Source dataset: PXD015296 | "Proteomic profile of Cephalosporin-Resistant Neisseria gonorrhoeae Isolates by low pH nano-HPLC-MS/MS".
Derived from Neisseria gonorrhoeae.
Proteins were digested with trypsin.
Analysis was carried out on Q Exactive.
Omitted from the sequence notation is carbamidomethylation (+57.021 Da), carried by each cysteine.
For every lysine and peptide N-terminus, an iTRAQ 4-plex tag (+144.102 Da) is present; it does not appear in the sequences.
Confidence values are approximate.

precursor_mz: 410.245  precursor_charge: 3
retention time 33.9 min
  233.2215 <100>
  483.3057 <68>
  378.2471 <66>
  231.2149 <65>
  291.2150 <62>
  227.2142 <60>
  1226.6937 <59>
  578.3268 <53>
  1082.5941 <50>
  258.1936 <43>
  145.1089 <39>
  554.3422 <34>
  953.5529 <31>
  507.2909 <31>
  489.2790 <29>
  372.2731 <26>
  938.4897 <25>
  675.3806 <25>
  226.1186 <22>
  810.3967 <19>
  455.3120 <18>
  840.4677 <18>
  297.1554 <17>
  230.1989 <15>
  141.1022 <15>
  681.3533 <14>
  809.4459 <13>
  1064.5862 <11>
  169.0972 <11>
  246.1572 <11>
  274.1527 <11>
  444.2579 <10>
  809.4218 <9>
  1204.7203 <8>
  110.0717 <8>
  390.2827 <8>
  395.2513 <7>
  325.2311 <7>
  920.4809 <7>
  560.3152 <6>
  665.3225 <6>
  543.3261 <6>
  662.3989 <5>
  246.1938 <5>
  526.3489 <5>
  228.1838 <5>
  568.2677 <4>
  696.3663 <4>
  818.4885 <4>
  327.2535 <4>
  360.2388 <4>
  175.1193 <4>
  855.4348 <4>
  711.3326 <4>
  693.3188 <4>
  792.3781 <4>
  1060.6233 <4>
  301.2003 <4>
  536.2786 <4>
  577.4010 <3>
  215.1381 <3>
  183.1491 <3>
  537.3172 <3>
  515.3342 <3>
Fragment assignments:
291.2150  y1+
378.2471  y2+
507.2909  y3+
578.3268  y4+
675.3806  y5+
258.1936  b1+
483.3057  b3+
554.3422  b4+
360.2388  y2-H2O+
489.2790  y3-H2O+
560.3152  y4-H2O+
537.3172  b4-NH3+
230.1989  a1+
327.2535  a2+
455.3120  a3+
526.3489  a4+
141.1022  internal AP-CO
169.0972  internal AP
226.1186  internal PQ
297.1554  internal PQA
145.1089  tag ion
Sequence: LPQAPAESK
Match confidence: 90%
Not ruled out: none in contention
PTMs: only the fixed ones
Calculated mass: 1227.7067 Da
Explained intensity: 46%
Bond coverage: 7 of 8
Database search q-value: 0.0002
Neutral mass: 1227.713 Da
Order not shown by the fragments: P2-Q3